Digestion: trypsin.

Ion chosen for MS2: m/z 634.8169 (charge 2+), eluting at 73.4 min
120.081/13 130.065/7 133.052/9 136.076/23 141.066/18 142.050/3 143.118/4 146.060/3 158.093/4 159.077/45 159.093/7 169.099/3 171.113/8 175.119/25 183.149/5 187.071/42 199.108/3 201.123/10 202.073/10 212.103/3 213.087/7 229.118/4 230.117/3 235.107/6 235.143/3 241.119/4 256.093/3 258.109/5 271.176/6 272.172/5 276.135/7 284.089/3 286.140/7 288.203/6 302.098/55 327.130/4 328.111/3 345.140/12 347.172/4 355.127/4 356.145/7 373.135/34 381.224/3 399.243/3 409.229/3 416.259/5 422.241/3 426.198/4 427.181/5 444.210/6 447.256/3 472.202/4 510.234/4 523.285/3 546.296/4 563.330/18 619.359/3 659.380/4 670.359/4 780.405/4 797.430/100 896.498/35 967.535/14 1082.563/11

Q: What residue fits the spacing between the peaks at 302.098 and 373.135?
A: Gap 71.037: alanine (A), residue mass 71.037.

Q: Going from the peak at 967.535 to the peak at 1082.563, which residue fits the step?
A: The spacing of 115.028 matches aspartate (D), whose residue mass is 115.027.

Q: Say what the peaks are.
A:
ion	m/z
y1	175.119
y2	288.203
y3	416.259
y4	563.330
y6	797.430
y7	896.498
y8	967.535
y9	1082.563
b2	187.071
b3	302.098
b4	373.135
b5	472.202
y1-NH3	158.093
y2-NH3	271.176
y6-NH3	780.405
b3-H2O	284.089
b4-H2O	355.127
a2	159.077
a4	345.140
a5	444.210
AV-CO internal	143.118
AV internal	171.113
YA internal	235.107
ADA internal	258.109
FQ internal	276.135
DAV internal	286.140
AFQ internal	347.172
YAFQ internal	510.234
imm(F)	120.081
imm(Y)	136.076

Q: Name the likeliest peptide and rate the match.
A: N(+0.98)ADAVYAFQLR
Match confidence: high
Other contenders: none

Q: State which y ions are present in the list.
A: y1, y2, y3, y4, y6, y7, y8 and y9.

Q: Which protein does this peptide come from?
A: Bifunctional 3'-phosphoadenosine 5'-phosphosulfate synthase (PTSG_04127, F2U6N6, Salpingoeca rosetta), residues 393 to 403.

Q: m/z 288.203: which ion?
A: m/z 288.203 is assigned as y2, that is, the last 2 residues (LR), charge 1+.